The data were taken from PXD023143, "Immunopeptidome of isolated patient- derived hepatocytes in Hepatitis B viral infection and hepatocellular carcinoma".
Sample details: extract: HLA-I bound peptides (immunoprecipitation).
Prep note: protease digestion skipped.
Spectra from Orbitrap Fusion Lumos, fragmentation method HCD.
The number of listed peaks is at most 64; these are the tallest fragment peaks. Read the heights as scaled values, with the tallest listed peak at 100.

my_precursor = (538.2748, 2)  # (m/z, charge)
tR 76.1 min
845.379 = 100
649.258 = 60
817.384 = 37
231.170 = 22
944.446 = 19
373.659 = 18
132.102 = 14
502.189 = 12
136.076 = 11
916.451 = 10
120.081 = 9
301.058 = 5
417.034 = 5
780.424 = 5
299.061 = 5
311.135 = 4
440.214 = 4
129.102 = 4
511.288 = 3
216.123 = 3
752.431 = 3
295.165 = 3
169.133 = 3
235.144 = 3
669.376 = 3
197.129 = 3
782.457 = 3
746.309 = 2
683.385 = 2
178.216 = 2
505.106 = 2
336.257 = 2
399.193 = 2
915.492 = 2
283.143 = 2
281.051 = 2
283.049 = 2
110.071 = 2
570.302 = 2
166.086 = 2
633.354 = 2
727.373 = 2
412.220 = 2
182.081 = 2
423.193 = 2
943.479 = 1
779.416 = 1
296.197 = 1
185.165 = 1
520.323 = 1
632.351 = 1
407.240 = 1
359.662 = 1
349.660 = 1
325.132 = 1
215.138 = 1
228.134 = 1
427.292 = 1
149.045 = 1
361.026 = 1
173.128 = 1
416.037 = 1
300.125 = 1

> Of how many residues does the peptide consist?
Length: 9 residues.

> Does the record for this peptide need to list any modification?
No, none to report.

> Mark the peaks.
b7 (845.379) | b5 (649.258) | a7 (817.384) | y2 (231.170) | b8 (944.446) | b6^2+ (373.659) | y1 (132.102) | b4 (502.189) | a8 (916.451) | F immonium (120.081) | int. PV-CO (169.133) | int. PV (197.129) | b6 (746.309) | b7^2+ (423.193) | int. PVV (296.197) | b5^2+ (325.132) | y4 (427.292)

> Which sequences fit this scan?
DRDDFPVVL - 99%

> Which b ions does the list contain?
b4, b5, b6, b7 and b8.

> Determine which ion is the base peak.
The ion b7 gives the peak at m/z 845.379; it corresponds to the first 7 residues (DRDDFPV), charge 1+.

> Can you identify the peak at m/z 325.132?
The ion b5^2+ accounts for m/z 325.132: the first 5 residues (DRDDF), charge 2+.

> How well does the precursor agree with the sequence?
theoretical_mz=538.2746; error=+0.4 ppm.